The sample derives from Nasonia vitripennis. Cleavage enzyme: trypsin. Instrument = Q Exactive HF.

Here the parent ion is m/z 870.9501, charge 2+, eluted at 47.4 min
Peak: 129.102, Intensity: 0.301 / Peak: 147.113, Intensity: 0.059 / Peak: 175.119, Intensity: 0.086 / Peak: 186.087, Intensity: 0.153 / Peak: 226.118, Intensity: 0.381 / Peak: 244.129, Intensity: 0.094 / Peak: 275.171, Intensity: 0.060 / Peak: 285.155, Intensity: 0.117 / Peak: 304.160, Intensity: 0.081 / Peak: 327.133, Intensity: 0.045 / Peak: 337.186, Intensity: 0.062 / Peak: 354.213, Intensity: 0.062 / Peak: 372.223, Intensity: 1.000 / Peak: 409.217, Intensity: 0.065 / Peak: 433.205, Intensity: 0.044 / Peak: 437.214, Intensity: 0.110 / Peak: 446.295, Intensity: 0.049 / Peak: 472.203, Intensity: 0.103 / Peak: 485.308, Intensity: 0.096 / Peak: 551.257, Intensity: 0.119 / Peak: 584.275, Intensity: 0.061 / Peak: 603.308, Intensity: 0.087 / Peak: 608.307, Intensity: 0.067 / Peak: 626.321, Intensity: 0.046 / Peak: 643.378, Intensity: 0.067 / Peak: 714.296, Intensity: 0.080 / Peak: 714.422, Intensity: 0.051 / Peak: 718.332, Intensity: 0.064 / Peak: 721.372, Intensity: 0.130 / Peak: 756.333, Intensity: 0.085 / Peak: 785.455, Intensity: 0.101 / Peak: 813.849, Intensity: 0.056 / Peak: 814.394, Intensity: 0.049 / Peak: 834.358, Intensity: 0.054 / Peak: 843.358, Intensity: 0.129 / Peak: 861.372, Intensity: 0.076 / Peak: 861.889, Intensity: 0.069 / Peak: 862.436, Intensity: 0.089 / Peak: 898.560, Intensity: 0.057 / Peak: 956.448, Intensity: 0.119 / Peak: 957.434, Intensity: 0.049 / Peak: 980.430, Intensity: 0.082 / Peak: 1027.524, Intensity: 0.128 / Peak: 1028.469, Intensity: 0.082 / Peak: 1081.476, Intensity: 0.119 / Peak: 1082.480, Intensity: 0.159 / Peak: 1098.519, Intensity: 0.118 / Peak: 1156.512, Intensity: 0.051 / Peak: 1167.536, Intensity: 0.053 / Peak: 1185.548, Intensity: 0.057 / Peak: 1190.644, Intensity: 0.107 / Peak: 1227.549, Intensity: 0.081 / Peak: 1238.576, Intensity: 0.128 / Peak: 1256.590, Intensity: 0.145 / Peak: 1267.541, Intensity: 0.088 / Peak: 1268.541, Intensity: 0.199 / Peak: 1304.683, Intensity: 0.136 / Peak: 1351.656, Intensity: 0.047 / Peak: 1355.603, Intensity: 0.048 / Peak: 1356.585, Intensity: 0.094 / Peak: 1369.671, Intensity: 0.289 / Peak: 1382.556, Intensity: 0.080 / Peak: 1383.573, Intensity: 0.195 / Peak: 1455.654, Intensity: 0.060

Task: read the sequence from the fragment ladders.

The neutral mass of the precursor (m/z 870.9501, 2+) is 1739.886 Da.

y series from the C-terminal end, starting value H2O + H+ (19.018):
y1 147.113: +128.095 = K
y2 275.171: +128.058 = Q
y3 372.223: +97.052 = P
y4 485.308: +113.085 = L/I
y6 643.378: +158.070 = perhaps A + S, or G + T (order unknown)
y8 785.455: +142.077 = tentatively A + A
y ion 1190.644: +405.189 = residues left unassigned
y ion 1304.683: +114.039 = N
Beyond the last y ion, up to the whole peptide (MH+): 436.21 = residues left unassigned

b-ion series, N-terminus onward, starting at 1.007 (a proton):
b ion 437.214: +436.207 = residues left unassigned
b ion 551.257: +114.043 = N
b ion 843.358: +292.101 = perhaps E + Y (order unknown)
b ion 956.448: +113.090 = L/I
b ion 1098.519: +142.071 = tentatively A + A
b ion 1185.548: +87.029 = S
b ion 1256.590: +71.042 = A
b ion 1369.671: +113.081 = L/I
Difference between MH+ less water and the last b ion: 353.21 = residues left unassigned

From these steps alone: [436.207]N[292.101]L[142.071]SALPQK. Leu and Ile weigh the same, so both are written L.

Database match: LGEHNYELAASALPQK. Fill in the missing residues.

LGEH accounts for the 436.207 gap (calc. 436.207).
YE accounts for the 292.101 gap (calc. 292.106).
AA accounts for the 142.071 gap (calc. 142.074).
Total: 1739.884 Da calculated, 1739.886 Da from the precursor.

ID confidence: confident, 99%
Fragment matches: y1-H2O at 129.10; y1 at 147.11; internal PQ at 226.12; y2 at 275.17; y3-H2O at 354.21; y3 at 372.22; a4 at 409.22; b4 at 437.21; y4 at 485.31; b5 at 551.26; b11-H2O++ at 584.28; y6 at 643.38; y13++ at 721.37; y8 at 785.46; b7 at 843.36; prec-NH3++ at 862.44; b8 at 956.45; b10 at 1098.52; b11-H2O at 1167.54; b11 at 1185.55; y11 at 1190.64; b12-H2O at 1238.58; b12 at 1256.59; y12 at 1304.68; b13-H2O at 1351.66; b13 at 1369.67